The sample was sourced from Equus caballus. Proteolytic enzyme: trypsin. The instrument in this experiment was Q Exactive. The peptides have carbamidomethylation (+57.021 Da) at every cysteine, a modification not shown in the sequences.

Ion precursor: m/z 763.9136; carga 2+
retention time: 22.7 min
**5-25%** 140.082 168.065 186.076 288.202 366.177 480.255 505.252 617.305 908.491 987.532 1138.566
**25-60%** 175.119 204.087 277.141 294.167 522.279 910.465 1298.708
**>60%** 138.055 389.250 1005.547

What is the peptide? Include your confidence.
1) LDHRPPHIGDTLR	confident, 99%

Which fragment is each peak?
175.119 (y1), 288.202 (y2), 294.167 (internal-HR), 366.177 (b3), 389.250 (y3), 505.252 (b4-NH3), 522.279 (b4), 617.305 (internal-PPHIGD), 908.491 (y8), 987.532 (y9-H2O), 1005.547 (y9), 1138.566 (b10), 1298.708 (y11)

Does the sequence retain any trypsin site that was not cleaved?
No.